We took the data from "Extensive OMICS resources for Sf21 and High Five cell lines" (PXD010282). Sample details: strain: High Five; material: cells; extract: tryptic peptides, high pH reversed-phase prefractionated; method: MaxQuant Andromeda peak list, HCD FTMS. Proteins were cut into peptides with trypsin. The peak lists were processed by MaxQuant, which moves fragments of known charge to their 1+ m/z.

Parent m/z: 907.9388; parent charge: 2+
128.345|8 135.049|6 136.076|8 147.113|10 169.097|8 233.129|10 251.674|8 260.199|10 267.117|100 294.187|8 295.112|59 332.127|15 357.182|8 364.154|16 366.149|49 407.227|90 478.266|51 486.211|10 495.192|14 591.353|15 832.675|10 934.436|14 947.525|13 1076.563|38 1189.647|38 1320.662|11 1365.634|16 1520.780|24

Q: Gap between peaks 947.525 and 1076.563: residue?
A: The interval measures 129.038 and matches glutamate (E), residue mass 129.043.

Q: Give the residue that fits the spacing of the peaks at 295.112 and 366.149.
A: A gap of 71.037 fits alanine (A), residue mass 71.037.

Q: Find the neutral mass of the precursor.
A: 1813.863 Da, calculated as (m/z − 1.00728) × 2.

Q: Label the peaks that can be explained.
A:
m/z 147.113: y1
m/z 407.227: y3
m/z 478.266: y4
m/z 591.353: y5
m/z 947.525: y8
m/z 1076.563: y9
m/z 1189.647: y10
m/z 1520.780: y13
m/z 295.112: b2
m/z 366.149: b3
m/z 495.192: b4
m/z 267.117: a2
m/z 169.097: int(AP)
m/z 332.127: int(AEM)
m/z 364.154: int(YAE)
m/z 136.076: immonium Y

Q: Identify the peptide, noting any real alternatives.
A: MYAEMLEENILAPYK - 99%